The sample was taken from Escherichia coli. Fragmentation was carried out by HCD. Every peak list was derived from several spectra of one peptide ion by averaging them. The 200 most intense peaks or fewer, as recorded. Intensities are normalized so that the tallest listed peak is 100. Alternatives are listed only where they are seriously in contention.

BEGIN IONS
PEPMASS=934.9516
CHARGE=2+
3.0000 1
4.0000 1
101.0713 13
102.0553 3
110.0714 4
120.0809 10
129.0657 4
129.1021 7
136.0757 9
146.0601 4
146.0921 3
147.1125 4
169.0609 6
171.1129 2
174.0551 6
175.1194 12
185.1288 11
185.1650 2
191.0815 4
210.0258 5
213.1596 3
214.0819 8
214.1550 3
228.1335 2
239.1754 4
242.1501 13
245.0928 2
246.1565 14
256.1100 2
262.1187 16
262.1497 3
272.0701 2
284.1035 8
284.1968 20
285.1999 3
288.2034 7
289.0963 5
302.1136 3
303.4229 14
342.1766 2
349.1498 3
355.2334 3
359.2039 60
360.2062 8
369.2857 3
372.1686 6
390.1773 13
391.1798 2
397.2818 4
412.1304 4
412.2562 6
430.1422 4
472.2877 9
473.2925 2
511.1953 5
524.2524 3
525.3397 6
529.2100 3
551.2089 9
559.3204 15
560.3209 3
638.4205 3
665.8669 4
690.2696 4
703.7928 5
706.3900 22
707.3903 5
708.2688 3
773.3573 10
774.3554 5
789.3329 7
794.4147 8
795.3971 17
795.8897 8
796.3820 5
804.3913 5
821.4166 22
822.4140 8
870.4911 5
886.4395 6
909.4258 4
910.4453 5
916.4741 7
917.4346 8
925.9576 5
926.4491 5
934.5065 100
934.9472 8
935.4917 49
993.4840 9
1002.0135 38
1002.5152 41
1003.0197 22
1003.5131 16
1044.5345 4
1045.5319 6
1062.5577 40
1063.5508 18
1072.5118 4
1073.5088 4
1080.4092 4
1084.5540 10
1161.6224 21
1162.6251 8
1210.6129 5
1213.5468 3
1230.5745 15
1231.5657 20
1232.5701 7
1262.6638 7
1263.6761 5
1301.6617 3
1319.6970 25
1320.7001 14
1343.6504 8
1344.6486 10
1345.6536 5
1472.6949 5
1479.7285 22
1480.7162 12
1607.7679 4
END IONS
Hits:
1) AW(+3.99)QC(+57.02)GTVQLDFSLPSR: 99%
PTMs: oxidation to kynurenine on W2 and carbamidomethylation on C4
Calculated mass: 1867.8887 Da
Share of listed intensity explained: 42%
Bond coverage: 13 of 15
Protein match: Threonine--tRNA ligase (thrS, P0A8M3)
Protein positions: 477-492
Protein's organism: Escherichia coli
Labelled peaks: [(359.2039, "y3"), (1062.5577, "y9"), (1319.6970, "y12"), (1479.7285, "y13"), (821.4166, "y7"), (706.3900, "y6"), (1161.6224, "y10"), (1063.5508, "y9 M+1"), (795.3971, "y14-H2O(2+)"), (262.1187, "b2"), (559.3204, "y5"), (1320.7001, "y12 M+1"), (101.0713, "imm. Q"), (242.1501, "internal QL"), (390.1773, "b3"), (1480.7162, "y13 M+1"), (175.1194, "y1"), (120.0809, "imm. F"), (472.2877, "y4"), (934.9472, "precursor(2+)"), (822.4140, "y7 M+1"), (795.8897, "y14-H2O(2+) M+1"), (1162.6251, "y10 M+1"), (360.2062, "y3 M+1"), (789.3329, "b7-H2O"), (1262.6638, "y11"), (372.1686, "b3-H2O"), (1045.5319, "y9-NH3"), (796.3820, "y14-H2O(2+) M+2"), (707.3903, "y6 M+1"), (289.0963, "internal QC(+57.02)"), (804.3913, "y14(2+)"), (1263.6761, "y11 M+1"), (690.2696, "b6-H2O"), (560.3209, "y5 M+1"), (214.1550, "internal QL-CO"), (262.1497, "y2"), (342.1766, "y3-NH3"), (391.1798, "b3 M+1"), (228.1335, "internal VQ"), (473.2925, "y4 M+1")]